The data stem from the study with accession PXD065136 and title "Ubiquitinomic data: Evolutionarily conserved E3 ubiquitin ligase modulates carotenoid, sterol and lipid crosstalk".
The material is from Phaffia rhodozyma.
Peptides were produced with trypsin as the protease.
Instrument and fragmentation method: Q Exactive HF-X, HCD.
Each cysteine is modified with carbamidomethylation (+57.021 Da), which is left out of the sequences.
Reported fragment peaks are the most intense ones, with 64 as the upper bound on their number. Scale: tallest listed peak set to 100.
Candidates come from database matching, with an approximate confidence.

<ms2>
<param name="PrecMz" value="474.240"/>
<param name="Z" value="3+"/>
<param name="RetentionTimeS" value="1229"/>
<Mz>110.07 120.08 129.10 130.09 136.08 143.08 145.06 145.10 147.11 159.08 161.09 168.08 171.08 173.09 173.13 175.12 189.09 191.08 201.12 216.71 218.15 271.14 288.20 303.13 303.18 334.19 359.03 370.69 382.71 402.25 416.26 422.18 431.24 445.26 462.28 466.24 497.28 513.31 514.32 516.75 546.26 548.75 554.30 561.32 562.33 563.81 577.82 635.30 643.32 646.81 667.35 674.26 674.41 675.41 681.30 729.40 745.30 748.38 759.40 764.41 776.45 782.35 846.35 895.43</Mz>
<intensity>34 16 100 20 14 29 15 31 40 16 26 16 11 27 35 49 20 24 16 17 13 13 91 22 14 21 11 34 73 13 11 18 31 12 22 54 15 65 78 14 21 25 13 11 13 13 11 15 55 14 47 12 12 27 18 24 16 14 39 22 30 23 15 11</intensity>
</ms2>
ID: KPVHLTACM(ox)GYK (confidence 90%)
Matched intensity: 23%
Cleavages seen: 7 of 11
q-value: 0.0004
Protein match: 60s ribosomal protein l3 (A0A0F7SSD0)
Taxon: Phaffia rhodozyma
Stretches of unproven order: P2-V3, C8-Y11
Labelled peaks:
imm. H	110.07
y1-18	129.10
y1-17	130.09
imm. Y	136.08
y1	147.11
b4-17	445.26
b4	462.28
y9-64^2	516.75
y9^2	548.75
y11^2	646.81
y5	674.26
y6-64	681.30
y6	745.30
y7-64	782.35
y7	846.35
y8-64	895.43